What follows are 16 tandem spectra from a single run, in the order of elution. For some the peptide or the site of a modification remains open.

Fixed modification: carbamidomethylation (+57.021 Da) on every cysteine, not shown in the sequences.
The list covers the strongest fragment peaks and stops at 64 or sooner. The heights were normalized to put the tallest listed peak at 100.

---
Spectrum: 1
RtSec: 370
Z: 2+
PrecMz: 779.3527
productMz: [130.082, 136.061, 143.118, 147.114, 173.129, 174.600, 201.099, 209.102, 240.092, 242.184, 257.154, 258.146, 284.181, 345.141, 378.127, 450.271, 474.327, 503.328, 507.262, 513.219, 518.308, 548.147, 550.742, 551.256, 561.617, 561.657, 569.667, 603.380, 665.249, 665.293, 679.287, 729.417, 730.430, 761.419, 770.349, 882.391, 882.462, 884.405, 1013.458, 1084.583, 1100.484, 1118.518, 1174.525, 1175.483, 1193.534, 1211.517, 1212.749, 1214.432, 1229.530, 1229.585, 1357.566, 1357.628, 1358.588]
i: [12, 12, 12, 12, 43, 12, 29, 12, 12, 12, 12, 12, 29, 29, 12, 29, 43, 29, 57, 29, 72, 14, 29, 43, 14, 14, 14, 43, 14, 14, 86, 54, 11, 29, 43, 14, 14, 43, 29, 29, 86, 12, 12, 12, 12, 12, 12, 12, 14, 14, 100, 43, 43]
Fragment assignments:
| m/z | ion |
|---|---|
| 147.114 | y1 +K |
| 884.405 | y7 |
| 1013.458 | y8 +E |
| 1100.484 | y9 +S |
| 550.742 | y9++ |
| 1229.530 | y10 +E |
| 1357.566 | y12 +GA |
| 679.287 | y12++ |
| 258.146 | b3 +SIG |
| 1175.483 | b11 |
| 1211.517 | y10-H2O |
| 173.129 | a2 |
| 770.349 | precursor-H2O++ |
| 345.141 | internal GAES |
Assignment: SIGAESENEEEVHK - confident

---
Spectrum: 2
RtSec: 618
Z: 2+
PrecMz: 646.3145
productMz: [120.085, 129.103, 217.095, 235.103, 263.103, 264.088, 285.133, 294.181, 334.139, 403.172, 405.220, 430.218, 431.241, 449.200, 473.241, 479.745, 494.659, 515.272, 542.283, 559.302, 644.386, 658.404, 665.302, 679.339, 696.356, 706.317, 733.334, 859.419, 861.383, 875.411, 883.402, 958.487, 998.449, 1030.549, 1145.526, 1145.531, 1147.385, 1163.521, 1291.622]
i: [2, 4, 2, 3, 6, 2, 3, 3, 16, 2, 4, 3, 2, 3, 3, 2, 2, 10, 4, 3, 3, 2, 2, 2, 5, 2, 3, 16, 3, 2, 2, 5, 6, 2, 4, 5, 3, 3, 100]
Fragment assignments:
| m/z | ion |
|---|---|
| 294.181 | y2 +FK |
| 431.241 | y3 +H |
| 559.302 | y4 +Q |
| 696.356 | y5 +H |
| 859.419 | y6 +Y |
| 430.218 | y6++ |
| 958.487 | y7 +V |
| 479.745 | y7++ |
| 515.272 | y8++ +A |
| 263.103 | b2 +FD |
| 334.139 | b3 +A |
| 733.334 | b6 +VYH |
| 861.383 | b7 +Q |
| 998.449 | b8 +H |
| 1145.526 | b9 +F |
| 129.103 | y1-H2O |
| 542.283 | y4-NH3 |
| 679.339 | y5-NH3 |
| 1291.622 | precursor |
| 449.200 | internal DAVY |
Assignment: FDAVYHQHFK - confident

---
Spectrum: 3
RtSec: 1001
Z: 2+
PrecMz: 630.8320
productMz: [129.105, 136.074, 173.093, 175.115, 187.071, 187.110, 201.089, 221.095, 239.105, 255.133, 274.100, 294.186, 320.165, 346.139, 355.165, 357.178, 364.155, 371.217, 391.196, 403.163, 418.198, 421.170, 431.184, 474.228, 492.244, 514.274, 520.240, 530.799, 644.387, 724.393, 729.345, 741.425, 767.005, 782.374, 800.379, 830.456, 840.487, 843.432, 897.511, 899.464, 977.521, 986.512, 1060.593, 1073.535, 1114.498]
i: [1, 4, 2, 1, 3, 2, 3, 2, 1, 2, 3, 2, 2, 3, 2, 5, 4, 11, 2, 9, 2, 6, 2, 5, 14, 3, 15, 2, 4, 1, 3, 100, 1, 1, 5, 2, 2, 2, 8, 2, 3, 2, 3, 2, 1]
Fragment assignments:
| m/z | ion |
|---|---|
| 741.425 | y7 |
| 371.217 | y7++ |
| 840.487 | y8 +V |
| 897.511 | y9 +G |
| 1060.593 | y10 +Y |
| 530.799 | y10++ |
| 201.089 | b2 +EA |
| 364.155 | b3 +Y |
| 421.170 | b4 +G |
| 520.240 | b5 +V |
| 724.393 | y7-NH3 |
| 346.139 | b3-H2O |
| 403.163 | b4-H2O |
| 173.093 | a2 |
| 492.244 | a5 |
| 391.196 | internal AYGV |
| 136.074 | imm Y |
Assignment: EAYGVPPSITAR - fairly confident

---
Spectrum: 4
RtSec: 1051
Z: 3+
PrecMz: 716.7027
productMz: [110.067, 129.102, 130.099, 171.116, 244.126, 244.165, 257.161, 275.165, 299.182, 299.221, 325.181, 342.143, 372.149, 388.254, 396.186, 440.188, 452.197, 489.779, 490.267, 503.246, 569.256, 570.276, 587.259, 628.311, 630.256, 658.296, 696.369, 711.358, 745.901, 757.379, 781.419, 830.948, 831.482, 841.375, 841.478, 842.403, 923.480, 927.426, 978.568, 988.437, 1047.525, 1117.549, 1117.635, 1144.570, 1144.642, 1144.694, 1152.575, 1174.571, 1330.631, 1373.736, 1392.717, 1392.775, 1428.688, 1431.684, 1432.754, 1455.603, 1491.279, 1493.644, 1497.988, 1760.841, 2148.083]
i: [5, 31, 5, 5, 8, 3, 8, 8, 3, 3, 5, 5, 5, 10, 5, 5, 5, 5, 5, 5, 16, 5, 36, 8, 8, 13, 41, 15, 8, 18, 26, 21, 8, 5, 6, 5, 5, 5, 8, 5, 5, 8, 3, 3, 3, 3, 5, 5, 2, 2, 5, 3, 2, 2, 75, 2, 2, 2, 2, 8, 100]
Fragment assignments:
| m/z | ion |
|---|---|
| 388.254 | y3 +LQK |
| 841.478 | y7 |
| 489.779 | y8++ +H |
| 696.369 | y12++ |
| 745.901 | y13++ +V |
| 781.419 | y14++ +A |
| 830.948 | y15++ +V |
| 587.259 | b5 |
| 658.296 | b6 +A |
| 757.379 | b7 +V |
| 1760.841 | b16 |
| 129.102 | y1-H2O |
| 257.161 | y2-H2O |
| 1373.736 | y12-H2O |
| 569.256 | b5-H2O |
| 1152.575 | b11-H2O |
| 2148.083 | precursor |
Assignment: [Acetyl]-SDDKVAVPTNTHENPLLQK - fairly confident

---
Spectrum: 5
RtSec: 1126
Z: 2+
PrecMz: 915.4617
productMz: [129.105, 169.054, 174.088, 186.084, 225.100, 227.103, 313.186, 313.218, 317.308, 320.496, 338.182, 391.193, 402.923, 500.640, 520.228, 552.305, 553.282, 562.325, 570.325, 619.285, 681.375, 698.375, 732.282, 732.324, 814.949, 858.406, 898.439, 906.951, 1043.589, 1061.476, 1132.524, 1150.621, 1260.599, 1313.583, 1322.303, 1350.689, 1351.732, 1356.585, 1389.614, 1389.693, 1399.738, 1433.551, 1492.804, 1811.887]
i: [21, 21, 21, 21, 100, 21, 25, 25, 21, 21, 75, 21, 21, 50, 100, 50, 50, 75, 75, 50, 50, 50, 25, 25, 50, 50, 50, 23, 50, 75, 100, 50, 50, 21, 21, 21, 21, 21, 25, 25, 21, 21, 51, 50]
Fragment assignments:
| m/z | ion |
|---|---|
| 391.193 | y3 +ESR |
| 520.228 | y4 +E |
| 619.285 | y5 +V |
| 1061.476 | y8 +QQW |
| 1132.524 | y9 +A |
| 1260.599 | y10 +Q |
| 1389.614 | y11 +E |
| 313.218 | b3 +AKL |
| 570.325 | b5 +QE |
| 698.375 | b6 +Q |
| 552.305 | b5-H2O |
| 553.282 | b5-NH3 |
| 906.951 | precursor-NH3++ |
Assignment: AKLQEQAQQWVEESR - fairly confident

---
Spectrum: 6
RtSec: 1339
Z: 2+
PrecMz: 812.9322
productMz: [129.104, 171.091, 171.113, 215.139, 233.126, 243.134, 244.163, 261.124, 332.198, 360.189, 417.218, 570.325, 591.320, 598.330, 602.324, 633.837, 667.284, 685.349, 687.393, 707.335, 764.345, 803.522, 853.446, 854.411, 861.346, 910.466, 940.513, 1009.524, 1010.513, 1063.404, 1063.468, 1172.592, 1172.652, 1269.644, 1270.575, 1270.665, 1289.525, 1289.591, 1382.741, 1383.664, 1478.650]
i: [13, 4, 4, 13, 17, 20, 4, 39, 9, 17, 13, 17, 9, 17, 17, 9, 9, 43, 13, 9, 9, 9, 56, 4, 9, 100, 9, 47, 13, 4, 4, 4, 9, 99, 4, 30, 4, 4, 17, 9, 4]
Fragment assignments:
| m/z | ion |
|---|---|
| 685.349 | y7 |
| 853.446 | y9 +PA |
| 910.466 | y10 +G |
| 1009.524 | y11 +V |
| 1172.592 | y12 +Y |
| 1269.644 | y13 +P |
| 1382.741 | y14 +L |
| 243.134 | b2 +EI |
| 940.513 | b9 |
| 129.104 | y1-H2O |
| 598.330 | b5-H2O |
| 215.139 | a2 |
| 233.126 | internal PY-CO |
| 261.124 | internal PY |
| 360.189 | internal PYV |
Assignment: EILPYVGPAPPEGTGK - fairly confident

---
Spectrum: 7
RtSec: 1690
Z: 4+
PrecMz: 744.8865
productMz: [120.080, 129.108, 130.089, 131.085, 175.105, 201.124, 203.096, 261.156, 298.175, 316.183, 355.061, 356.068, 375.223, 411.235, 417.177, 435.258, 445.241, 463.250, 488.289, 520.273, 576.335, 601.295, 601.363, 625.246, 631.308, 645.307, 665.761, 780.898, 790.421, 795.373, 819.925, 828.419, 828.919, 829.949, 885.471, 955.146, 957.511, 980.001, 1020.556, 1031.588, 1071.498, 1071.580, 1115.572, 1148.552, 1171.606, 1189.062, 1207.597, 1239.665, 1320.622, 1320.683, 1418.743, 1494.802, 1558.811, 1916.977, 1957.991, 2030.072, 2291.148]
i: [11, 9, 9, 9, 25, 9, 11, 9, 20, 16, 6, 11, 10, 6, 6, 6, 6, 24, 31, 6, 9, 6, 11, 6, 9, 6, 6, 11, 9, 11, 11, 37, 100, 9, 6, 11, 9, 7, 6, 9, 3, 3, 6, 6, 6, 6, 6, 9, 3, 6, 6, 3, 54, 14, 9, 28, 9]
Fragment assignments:
| m/z | ion |
|---|---|
| 488.289 | y4 |
| 601.363 | y5 +I |
| 411.235 | y10+++ |
| 1558.811 | y13 +PTE |
| 520.273 | y13+++ |
| 1957.991 | y17 |
| 2291.148 | y20 +YGI |
| 955.146 | y25+++ |
| 201.124 | b2 +LS |
| 1418.743 | b13 |
| 298.175 | internal VPT |
| 120.080 | imm F |
Assignment: LSDIEKYGIEGNVPTEFKEPEIPPFK - fairly confident

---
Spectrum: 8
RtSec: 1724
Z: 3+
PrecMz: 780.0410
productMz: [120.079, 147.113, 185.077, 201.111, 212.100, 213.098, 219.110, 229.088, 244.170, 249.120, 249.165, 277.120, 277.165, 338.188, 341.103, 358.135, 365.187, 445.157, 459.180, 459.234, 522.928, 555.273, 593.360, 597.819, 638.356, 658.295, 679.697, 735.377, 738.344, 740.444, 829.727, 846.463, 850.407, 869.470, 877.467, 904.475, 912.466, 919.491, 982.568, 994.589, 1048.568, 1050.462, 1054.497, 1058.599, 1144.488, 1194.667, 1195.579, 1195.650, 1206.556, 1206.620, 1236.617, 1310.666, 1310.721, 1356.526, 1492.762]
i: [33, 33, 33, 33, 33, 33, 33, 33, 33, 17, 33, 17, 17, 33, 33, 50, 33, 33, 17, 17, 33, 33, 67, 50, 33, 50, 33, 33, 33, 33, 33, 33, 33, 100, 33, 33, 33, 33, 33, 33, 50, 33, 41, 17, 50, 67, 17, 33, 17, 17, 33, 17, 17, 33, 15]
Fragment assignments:
| m/z | ion |
|---|---|
| 147.113 | y1 +K |
| 593.360 | y5 |
| 740.444 | y6 +F |
| 869.470 | y7 +E |
| 982.568 | y8 +I |
| 597.819 | y10++ +PD |
| 358.135 | b3 +NNE |
| 1144.488 | b10 |
| 341.103 | b3-NH3 |
| 445.157 | internal EEGE |
| 120.079 | imm F |
Assignment: NNEEGEKDIDPDIEFVTFVK - fairly confident

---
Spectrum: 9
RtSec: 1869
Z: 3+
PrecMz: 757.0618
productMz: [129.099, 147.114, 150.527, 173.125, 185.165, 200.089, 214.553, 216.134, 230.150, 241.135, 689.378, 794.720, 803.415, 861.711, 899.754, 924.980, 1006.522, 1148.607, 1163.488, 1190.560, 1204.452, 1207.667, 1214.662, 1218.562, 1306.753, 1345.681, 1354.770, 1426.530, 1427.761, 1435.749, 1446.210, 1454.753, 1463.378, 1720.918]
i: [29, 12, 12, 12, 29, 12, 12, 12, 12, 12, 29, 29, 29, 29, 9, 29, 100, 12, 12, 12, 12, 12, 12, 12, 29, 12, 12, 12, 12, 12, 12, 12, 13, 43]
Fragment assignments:
| m/z | ion |
|---|---|
| 147.114 | y1 +K |
| 1207.667 | y10 |
| 1306.753 | y11 +V |
| 1720.918 | y15 |
| 924.980 | y16++ +Q |
| 1006.522 | y17++ +Y |
| 230.150 | a3 |
Assignment: SGLYQDAVEVTNINKELFTK - fairly confident

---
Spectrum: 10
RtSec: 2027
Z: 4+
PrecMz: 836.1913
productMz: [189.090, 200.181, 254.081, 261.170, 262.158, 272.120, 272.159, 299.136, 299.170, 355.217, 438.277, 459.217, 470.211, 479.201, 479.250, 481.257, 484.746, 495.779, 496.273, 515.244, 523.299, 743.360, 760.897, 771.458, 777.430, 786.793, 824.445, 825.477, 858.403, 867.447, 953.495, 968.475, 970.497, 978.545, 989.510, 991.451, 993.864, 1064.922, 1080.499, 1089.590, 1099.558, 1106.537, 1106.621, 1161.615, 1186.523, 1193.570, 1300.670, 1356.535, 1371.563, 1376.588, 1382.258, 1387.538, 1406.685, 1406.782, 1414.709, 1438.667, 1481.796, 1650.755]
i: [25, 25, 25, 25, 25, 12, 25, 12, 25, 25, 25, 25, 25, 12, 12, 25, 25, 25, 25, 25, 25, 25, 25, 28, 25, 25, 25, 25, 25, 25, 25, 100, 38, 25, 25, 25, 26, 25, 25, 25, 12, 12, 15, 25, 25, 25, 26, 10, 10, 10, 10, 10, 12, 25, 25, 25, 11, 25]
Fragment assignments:
| m/z | ion |
|---|---|
| 968.475 | y7 |
| 484.746 | y7++ |
| 867.447 | y14++ |
| 1089.590 | y18++ |
| 515.244 | b5 |
| 1414.709 | b13 |
| 1300.670 | b24++ |
| 189.090 | a2 |
| 299.170 | internal NAL |
Assignment: SENALVQPPIDHLPPVLDPEVIPEFEYRK - tentative

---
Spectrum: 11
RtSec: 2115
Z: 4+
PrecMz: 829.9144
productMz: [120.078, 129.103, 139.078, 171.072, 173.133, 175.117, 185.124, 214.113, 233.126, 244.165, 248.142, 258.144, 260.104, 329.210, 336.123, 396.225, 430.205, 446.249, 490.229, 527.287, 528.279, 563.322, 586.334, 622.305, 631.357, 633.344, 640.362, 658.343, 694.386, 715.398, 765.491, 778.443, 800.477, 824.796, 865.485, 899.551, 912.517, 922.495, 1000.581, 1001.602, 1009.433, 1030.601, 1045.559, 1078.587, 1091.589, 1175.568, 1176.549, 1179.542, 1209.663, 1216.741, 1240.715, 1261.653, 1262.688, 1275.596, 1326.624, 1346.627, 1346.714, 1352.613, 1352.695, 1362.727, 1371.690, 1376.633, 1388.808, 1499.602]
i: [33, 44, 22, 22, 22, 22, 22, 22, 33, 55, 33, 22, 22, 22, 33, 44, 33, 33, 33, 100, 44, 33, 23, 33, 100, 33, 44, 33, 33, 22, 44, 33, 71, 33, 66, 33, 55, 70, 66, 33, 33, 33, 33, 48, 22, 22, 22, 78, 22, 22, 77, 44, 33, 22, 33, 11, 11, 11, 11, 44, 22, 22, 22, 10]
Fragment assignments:
| m/z | ion |
|---|---|
| 244.165 | y2 +PK |
| 527.287 | y5 +PGE |
| 640.362 | y6 +I |
| 865.485 | y8 +PQ |
| 922.495 | y9 +G |
| 1078.587 | y11 +GV |
| 258.144 | b3 +SLG |
| 129.103 | y1-H2O |
| 396.225 | internal GPQI |
| 120.078 | imm F |
Assignment: SLGVISMSTDPDATTNFGPYLAGVGPQIPGEPK - fairly confident

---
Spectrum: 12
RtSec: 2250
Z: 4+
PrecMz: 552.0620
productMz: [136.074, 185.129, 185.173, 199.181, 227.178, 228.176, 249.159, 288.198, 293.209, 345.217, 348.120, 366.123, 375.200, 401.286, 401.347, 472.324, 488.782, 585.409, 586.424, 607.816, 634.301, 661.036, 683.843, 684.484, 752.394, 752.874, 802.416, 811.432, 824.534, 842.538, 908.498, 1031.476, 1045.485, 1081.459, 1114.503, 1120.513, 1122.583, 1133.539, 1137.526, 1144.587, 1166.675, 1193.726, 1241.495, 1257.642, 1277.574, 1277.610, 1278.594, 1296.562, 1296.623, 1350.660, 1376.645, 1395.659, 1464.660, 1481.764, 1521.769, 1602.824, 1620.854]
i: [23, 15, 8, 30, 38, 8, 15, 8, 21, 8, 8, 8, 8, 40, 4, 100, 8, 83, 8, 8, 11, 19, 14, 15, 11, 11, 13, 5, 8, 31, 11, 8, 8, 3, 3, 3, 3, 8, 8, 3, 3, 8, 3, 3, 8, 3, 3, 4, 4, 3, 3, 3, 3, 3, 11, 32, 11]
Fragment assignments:
| m/z | ion |
|---|---|
| 288.198 | y2 +LR |
| 401.286 | y3 +L |
| 472.324 | y4 +A |
| 585.409 | y5 +L |
| 293.209 | y5++ |
| 684.484 | y6 +V |
| 842.538 | y8 +GT |
| 1193.726 | y11 +HTI |
| 908.498 | y16++ |
| 227.178 | b2 +IL |
| 1521.769 | b13 |
| 1620.854 | b14 +V |
| 824.534 | y8-H2O |
| 752.874 | b13-NH3++ |
| 1602.824 | b14-H2O |
| 802.416 | b14-NH3++ |
| 199.181 | a2 |
| 185.129 | internal LA |
| 136.074 | imm Y |
Assignment: ILYSDEYKHTIGTVLALLR - confident

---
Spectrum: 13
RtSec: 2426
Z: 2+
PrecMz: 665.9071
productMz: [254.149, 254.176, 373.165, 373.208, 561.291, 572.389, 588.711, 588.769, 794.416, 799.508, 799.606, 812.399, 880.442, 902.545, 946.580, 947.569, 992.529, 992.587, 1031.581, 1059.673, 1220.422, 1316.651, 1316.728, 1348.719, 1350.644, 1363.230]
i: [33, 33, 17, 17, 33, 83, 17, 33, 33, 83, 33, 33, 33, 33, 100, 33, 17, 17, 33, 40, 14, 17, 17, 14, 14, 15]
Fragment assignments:
| m/z | ion |
|---|---|
| 799.508 | y8 |
| 946.580 | y9 +F |
| 1059.673 | y10 +L |
| 254.149 | b3-H2O |
Assignment: ASILFNLGALLAK - fairly confident

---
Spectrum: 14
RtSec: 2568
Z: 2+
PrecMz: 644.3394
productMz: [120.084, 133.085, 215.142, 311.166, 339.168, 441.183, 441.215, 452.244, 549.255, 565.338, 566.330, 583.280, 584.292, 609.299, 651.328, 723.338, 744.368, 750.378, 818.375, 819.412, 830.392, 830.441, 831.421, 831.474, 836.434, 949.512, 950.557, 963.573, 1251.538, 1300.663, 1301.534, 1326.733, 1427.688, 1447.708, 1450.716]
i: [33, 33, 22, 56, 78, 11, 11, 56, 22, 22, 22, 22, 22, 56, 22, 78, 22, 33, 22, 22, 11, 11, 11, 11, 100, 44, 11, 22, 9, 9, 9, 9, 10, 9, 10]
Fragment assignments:
| m/z | ion |
|---|---|
| 609.299 | y4 |
| 723.338 | y5 +N |
| 836.434 | y6 +L |
| 949.512 | y7 +L |
| 339.168 | b4 |
| 452.244 | b5 +L |
| 565.338 | b6 +L |
| 819.412 | y6-NH3 |
Assignment: [Gln->pyro-Glu]-QGGLLLNWFEK - fairly confident

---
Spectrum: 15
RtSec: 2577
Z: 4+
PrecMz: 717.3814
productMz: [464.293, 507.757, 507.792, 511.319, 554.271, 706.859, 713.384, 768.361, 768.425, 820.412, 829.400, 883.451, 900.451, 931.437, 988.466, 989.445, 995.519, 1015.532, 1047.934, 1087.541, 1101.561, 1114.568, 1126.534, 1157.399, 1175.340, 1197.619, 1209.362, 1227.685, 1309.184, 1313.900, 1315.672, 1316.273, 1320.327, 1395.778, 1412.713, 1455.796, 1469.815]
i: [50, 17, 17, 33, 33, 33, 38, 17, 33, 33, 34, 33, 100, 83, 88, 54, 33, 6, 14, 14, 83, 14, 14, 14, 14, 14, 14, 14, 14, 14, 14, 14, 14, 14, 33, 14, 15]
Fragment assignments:
| m/z | ion |
|---|---|
| 768.361 | y7 |
| 931.437 | y8 +Y |
| 988.466 | y9 +G |
| 1101.561 | y10 +L |
| 1315.672 | y12 +TI |
| 1412.713 | y13 +P |
| 706.859 | y13++ |
| 829.400 | b9 |
| 900.451 | b10 +A |
| 1197.619 | y11-NH3 |
| 995.519 | b11-H2O |
Assignment: QVVSTEGAGALLTGLGPTILGYSMQGAFK - fairly confident

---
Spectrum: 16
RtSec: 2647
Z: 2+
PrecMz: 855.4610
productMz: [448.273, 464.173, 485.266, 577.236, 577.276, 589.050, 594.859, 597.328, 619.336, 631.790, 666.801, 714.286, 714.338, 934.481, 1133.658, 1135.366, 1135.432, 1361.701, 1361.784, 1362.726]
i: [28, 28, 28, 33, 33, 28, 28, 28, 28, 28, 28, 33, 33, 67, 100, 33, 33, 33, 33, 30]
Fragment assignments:
| m/z | ion |
|---|---|
| 448.273 | y4 |
| 1133.658 | y10 |
| 1361.784 | y12 +DI |
| 464.173 | b4 |
Assignment: FSNDILQTLMVSLTK - fairly confident

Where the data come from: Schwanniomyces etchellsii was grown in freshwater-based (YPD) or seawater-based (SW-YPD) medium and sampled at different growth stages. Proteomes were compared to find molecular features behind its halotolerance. The sample: organism: Schwanniomyces etchellsii; strain: CECT 11406; material: yeast cells. Proteolytic enzyme: trypsin. Acquisition instrument: TripleTOF 6600+.